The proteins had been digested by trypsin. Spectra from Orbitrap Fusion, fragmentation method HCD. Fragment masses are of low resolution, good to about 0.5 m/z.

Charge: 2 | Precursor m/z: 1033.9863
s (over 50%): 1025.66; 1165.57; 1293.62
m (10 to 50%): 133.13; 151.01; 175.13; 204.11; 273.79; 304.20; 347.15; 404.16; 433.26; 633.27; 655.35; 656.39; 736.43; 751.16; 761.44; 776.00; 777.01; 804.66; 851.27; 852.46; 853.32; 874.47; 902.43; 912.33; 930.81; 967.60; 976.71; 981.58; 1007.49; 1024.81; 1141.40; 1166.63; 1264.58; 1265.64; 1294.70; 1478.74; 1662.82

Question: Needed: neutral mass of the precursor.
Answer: (m/z − 1.00728) × 2 = 2065.958 Da.

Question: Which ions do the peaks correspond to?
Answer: y1 175.13; y2 304.20; y3 433.26; y5 633.27; y6 761.44; y7 874.47; y9 1165.57; y10 1293.62; y12 1478.74; y13^2 804.66; y15^2 912.33; y16^2 976.71; b8 902.43; y16-H2O^2 967.60; p-H2O^2 1024.81; y9+i 1166.63; y10+i 1294.70

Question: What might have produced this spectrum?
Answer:
- DESQEGKQQYLQSIEER	0.99

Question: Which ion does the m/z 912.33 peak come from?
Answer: m/z 912.33 represents y15^2, namely the last 15 residues (SQEGKQQYLQSIEER), charge 2+.

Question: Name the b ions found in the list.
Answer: b8.

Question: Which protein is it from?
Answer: Succinate dehydrogenase [ubiquinone] iron-sulfur subunit, mitochondrial (SDHB, P21912), residues 161 to 177.